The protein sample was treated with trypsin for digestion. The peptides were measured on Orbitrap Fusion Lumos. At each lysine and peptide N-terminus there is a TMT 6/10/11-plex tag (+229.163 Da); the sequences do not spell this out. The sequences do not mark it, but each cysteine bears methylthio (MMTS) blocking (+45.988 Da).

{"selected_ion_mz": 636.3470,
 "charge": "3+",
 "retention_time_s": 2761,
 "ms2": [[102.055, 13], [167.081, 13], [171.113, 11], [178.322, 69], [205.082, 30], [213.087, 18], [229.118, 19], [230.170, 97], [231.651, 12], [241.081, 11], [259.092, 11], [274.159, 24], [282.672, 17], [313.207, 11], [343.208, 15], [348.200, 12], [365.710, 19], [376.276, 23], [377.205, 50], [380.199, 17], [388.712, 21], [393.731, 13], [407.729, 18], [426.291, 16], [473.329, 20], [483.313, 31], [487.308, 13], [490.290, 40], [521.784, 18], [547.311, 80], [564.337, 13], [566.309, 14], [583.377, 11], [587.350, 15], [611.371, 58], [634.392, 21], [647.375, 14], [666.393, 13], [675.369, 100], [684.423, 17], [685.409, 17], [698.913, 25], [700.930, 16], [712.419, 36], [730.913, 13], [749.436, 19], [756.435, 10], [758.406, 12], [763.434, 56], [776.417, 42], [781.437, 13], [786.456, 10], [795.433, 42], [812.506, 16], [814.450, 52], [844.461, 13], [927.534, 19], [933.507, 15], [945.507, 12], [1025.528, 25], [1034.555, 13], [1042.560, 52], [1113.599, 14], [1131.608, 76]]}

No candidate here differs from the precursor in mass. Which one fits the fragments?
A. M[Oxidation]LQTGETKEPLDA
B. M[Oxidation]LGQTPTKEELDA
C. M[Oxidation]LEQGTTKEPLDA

It is B, M[Oxidation]LGQTPTKEELDA. Matched b and y ions per candidate: 7 for A, 13 for B and 4 for C.

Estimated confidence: 0.99
Peak labels: 205.08: y2; 933.51: y6; 1034.56: y7; 1131.61: y8; 566.31: y8++; 377.21: b1; 490.29: b2; 547.31: b3; 675.37: b4; 776.42: b5; 666.39: b8++; 730.91: b9++; 795.43: b10++; 1113.60: y8-H2O; 426.29: b2-CH4SO; 483.31: b3-CH4SO; 611.37: b4-CH4SO; 712.42: b5-CH4SO; 758.41: b5-H2O; 647.38: a4; 685.41: internal PTKE; 814.45: internal PTKEE; 927.53: internal PTKEEL; 102.06: Imm-E; 230.17: tag ion